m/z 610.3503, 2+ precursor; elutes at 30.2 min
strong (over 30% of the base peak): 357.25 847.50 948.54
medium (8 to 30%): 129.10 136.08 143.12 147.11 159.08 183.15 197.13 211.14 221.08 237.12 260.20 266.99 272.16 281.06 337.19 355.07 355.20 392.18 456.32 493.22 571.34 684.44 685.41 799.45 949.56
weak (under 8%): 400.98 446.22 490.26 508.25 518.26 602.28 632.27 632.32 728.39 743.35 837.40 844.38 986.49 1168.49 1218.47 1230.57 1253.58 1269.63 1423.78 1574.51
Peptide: TGITYIDVPIK
Reliability: confident
Not ruled out: none
Calculated mass: 1218.6860 Da | Mass error: +0.0 ppm | Intensity explained: 62% | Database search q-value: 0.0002 | Source protein: Uncharacterized protein LOC101496385 (LOC101496385, A0A1S2XNV8) | Protein positions: 239-249 | Precursor neutral mass: 1218.686 Da | Stretches of unproven order: T1-G2
Peak assignments: imm. Y at 136.08 | y1 at 147.11 | b2 at 159.08 | int. VP at 197.13 | int. PI at 211.14 | y2 at 260.20 | b3 at 272.16 | b4-H2O at 355.20 | y3 at 357.25 | int. YID at 392.18 | y4 at 456.32 | b5-H2O at 518.26 | y5 at 571.34 | y6 at 684.44 | y7 at 847.50 | y8 at 948.54

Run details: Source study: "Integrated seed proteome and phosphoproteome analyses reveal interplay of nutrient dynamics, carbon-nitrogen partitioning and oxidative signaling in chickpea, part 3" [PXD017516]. The sample is from Cicer arietinum. Conditions of this sample: material: seed; extract: TiO2 phosphopeptide enrichment. Protease for the digest: trypsin. The instrument used was TripleTOF 6600.